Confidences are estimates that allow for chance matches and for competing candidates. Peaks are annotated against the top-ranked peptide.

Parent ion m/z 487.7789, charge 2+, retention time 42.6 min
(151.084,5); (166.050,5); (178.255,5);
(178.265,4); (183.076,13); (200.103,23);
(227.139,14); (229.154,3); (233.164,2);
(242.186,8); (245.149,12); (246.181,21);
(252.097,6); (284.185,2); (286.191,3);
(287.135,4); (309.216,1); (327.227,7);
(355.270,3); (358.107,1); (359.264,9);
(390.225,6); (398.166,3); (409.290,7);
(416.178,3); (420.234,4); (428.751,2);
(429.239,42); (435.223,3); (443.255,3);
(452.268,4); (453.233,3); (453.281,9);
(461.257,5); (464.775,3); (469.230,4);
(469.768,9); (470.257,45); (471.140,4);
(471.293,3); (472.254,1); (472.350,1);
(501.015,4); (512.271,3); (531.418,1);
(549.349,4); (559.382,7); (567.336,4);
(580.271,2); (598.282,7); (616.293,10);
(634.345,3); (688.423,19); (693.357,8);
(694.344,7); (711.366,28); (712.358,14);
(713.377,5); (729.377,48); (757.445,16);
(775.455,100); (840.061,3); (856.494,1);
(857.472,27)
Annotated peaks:
* 775.455 = y7
* 729.377 = b7
* 429.239 = b8++
* 711.366 = b7-H2O
* 857.472 = b8
* 200.103 = b2
* 246.181 = y2
* 688.423 = y6
* 757.445 = y7-H2O
* 183.076 = b2-NH3
* 616.293 = b6
* 359.264 = y3
* 242.186 = int. LK
* 598.282 = b6-H2O
* 559.382 = y5
* 420.234 = b8-H2O++
* 287.135 = b3
* 443.255 = y8-H2O++
* 416.178 = b4
* 398.166 = b4-H2O
* 229.154 = y2-NH3
* 355.270 = int. ILK
* 472.350 = y4
Sequence: AQSESILKV
P(correct): 0.99
Modified residues: none
Molecular formula: C42H75N11O15
Theoretical neutral mass: 973.5444 Da
Mass error: -1.2 ppm
Intensity explained: 63%
Organism: Homo sapiens
Neutral mass: 973.543 Da
Residues the ladder does not order: A1-Q2

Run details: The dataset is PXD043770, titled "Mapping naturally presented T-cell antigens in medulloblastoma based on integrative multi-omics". The sample analysed here came from Homo sapiens. Sample details: material: brain tumor tissue; clinical group: medulloblastoma; extract: HLA class I immunoprecipitation (W6/32). No protease digestion was performed before the peptides were measured. MS/MS on Orbitrap Fusion Lumos, fragmentation by CID.